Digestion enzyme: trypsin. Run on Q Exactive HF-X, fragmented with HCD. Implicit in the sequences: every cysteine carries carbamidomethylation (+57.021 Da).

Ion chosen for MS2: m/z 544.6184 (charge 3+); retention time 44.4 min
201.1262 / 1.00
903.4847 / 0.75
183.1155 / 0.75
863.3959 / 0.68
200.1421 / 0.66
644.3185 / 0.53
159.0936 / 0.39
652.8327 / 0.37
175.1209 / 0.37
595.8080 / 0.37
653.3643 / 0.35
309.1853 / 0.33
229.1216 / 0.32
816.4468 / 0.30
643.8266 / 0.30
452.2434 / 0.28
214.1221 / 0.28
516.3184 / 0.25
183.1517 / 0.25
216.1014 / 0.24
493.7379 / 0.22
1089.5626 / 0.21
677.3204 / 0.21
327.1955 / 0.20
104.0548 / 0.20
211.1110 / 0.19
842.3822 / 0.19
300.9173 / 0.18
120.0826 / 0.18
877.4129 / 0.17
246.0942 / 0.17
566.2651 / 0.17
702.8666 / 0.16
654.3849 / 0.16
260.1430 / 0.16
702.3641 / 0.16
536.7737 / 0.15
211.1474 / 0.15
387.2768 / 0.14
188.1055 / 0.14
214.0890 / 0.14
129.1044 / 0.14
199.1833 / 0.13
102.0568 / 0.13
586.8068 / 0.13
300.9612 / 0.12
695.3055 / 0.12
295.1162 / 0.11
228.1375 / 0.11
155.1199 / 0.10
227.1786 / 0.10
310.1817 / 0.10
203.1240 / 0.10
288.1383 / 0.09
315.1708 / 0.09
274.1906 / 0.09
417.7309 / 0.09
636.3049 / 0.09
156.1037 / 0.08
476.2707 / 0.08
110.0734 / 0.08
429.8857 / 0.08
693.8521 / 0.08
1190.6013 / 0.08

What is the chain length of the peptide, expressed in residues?
13 residues.

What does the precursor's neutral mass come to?
It comes to 1630.833 Da, via (m/z − 1.00728) × 3.

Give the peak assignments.
a1 (102.0568) | imm. H (110.0734) | imm. W (159.0936) | y1 (175.1209) | int. NT-CO (188.1055) | a2 (201.1262) | b2-H2O (211.1110) | int. VN (214.1221) | int. NT (216.1014) | b2 (229.1216) | int. TW-CO (260.1430) | y2 (274.1906) | int. TW (288.1383) | b3-H2O (310.1817) | int. VNT (315.1708) | y5 2+ (327.1955) | y3 (387.2768) | y7 2+ (452.2434) | y4 (516.3184) | y8-NH3 2+ (536.7737) | y9-H2O 2+ (586.8068) | y9 2+ (595.8080) | y10-H2O 2+ (643.8266) | y10-NH3 2+ (644.3185) | y10 2+ (652.8327) | y11-NH3 2+ (693.8521) | y11 2+ (702.3641) | y11 2+ 13C (702.8666) | y6 (816.4468) | y7 (903.4847) | y8 (1089.5626) | y9 (1190.6013)

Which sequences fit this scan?
1. EVVNTWSYHELVR: firm

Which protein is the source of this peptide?
Ribosomal RNA small subunit methyltransferase H (rsmH, A0AAW8R8B3, Carnobacterium divergens), residues 141 to 153 (not unique: other genes encoding it, 1).

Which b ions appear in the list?
b2.

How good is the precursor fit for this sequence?
The error is +14.1 ppm, given a calculated m/z of 544.6107.

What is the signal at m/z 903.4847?
Identity of m/z 903.4847: y7 - the last 7 residues (SYHELVR), charge 1+.